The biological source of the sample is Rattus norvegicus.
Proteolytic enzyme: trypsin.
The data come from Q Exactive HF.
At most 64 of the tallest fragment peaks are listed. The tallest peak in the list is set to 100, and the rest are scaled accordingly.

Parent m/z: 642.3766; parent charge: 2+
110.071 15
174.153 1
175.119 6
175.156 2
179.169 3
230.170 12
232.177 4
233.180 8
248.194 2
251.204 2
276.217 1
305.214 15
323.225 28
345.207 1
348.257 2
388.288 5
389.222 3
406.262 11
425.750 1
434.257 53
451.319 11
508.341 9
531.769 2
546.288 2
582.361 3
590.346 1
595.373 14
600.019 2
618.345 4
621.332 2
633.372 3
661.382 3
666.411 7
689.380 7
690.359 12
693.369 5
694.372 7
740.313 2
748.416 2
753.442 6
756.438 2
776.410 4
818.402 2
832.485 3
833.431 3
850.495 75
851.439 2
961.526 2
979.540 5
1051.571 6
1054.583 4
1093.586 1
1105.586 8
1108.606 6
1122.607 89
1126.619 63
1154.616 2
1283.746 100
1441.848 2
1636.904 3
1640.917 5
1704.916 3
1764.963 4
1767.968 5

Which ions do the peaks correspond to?
1283.75 is prec; 850.50 is y6; 434.26 is b1; 305.21 is tag ion; 595.37 is y3; 406.26 is a1; 451.32 is y1; 508.34 is y2; 666.41 is y4; 689.38 is b4; 753.44 is y5; 776.41 is b5; 618.35 is b3; 832.49 is y6-H2O; 833.43 is b6; 661.38 is a4; 633.37 is prec-H2O²⁺; 748.42 is a5; 590.35 is a3; 425.75 is y6²⁺

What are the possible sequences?
[TMTpro]-EPSASGK[TMTpro] (99%)

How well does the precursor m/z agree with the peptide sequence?
The expected m/z is 642.3762, making the error +0.7 ppm.

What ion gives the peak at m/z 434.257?
It is b1 at m/z 434.257: the first residue (E), charge 1+.